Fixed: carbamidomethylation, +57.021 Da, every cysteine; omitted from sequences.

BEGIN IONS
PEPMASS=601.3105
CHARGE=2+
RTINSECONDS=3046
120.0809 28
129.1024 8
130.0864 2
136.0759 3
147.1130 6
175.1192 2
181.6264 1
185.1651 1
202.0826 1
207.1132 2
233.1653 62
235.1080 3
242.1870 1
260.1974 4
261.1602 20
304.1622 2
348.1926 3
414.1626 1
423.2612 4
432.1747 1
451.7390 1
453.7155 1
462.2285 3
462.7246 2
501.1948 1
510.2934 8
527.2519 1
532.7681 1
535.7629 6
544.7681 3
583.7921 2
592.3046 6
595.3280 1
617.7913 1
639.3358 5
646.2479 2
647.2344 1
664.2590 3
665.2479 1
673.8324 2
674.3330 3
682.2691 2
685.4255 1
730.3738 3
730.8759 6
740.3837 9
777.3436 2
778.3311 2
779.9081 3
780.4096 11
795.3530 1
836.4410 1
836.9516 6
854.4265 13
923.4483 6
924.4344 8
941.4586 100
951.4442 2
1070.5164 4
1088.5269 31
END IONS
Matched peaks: 120.08 imm F, 129.10 y1-H2O, 130.09 y1-NH3, 136.08 imm Y, 147.11 y1, 202.08 int(SN), 207.11 int(FS-CO), 233.17 a2, 235.11 int(FS), 242.19 y2-H2O, 260.20 y2, 261.16 b2, 348.19 b3, 423.26 y3, 432.17 int(SNTE), 462.72 y8-NH3 2+, 510.29 y4, 535.76 y9-H2O 2+, 544.77 y9 2+, 592.30 parent-H2O 2+, 639.34 y5, 740.38 y6, 854.43 y7, 923.45 y8-H2O, 924.43 y8-NH3, 941.46 y8, 1070.52 y9-H2O, 1088.53 y9
Leading candidate: IFSNTESYLK (near certain, 99%)
Mods: none
Calculated monoisotopic mass: 1200.6027 Da
Bond coverage: 9 of 9

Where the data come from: Taxon: Cricetulus griseus. Sample conditions: strain: CHO-K1GS (non-antibody producing); material: cell pellet; medium: CD FortiCHO with 4 mM L-glutamine; treatment: cycloheximide before harvest; dose: 100 µg/ml for 5 min; time: 96 h (exponential phase). Protease for the digest: trypsin. Mass spectrometer Orbitrap Eclipse, fragmentation HCD.